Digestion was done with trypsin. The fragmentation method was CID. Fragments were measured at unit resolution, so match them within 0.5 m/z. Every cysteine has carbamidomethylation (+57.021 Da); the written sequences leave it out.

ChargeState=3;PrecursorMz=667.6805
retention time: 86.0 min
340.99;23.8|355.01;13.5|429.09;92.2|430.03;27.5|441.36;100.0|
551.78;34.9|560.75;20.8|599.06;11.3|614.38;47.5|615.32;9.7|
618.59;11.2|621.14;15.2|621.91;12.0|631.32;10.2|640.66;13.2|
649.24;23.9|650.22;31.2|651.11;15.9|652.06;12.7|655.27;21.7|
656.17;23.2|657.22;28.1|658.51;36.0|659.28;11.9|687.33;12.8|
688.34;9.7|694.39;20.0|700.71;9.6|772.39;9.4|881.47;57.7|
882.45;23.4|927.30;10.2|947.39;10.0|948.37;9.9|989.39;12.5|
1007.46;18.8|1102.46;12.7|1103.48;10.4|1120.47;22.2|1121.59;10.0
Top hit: AGTVESFIDSLPGLPDNIR (strong)
Formula: C88H141N23O30; Precursor error: -0.9 ppm; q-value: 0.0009; Neutral mass: 2000.020 Da
Assigned peaks: y5 = 614.38, y8 = 881.47, y8++ = 441.36, y11++ = 599.06, y12++ = 655.27, y14++ = 772.39, b10 = 1007.46, b11 = 1120.47, b11++ = 560.75, b14++ = 694.39, b11-H2O++ = 551.78, y5 13C = 615.32, y8 13C = 882.45, b11 13C = 1121.59